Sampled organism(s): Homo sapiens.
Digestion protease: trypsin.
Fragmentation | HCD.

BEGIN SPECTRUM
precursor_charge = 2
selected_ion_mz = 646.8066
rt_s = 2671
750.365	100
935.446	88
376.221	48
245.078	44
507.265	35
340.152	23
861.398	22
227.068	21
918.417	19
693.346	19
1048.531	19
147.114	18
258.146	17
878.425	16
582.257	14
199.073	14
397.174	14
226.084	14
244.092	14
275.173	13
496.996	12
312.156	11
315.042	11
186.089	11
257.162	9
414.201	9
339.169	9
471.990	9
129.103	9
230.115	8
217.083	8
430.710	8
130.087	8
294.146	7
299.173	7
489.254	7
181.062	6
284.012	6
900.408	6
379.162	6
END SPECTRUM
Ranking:
1. EN[Deamidated]LGQGWMTQK: strong, 95%
Modifications: deamidation on N2; Theoretical neutral mass: 1291.5867 Da; Share of listed intensity explained: 83%; Cleavages seen: 9 of 10
Peaks accounted for:
y6: 750.365
y8: 935.446
y3: 376.221
b2: 245.078
y4: 507.265
b3-H2O: 340.152
y7-NH3: 861.398
b2-H2O: 227.068
y8-NH3: 918.417
y5: 693.346
y9: 1048.531
y1: 147.114
y2-NH3: 258.146
y7: 878.425
b6-H2O: 582.257
b4-H2O: 397.174
y2: 275.173
int GQ: 186.089
y2-H2O: 257.162
int N[Deamidated]LGQ: 414.201
y1-H2O: 129.103
int TQ: 230.115
a2: 217.083
y7-H2O++: 430.710
y1-NH3: 130.087
int LGQ: 299.173
y4-H2O: 489.254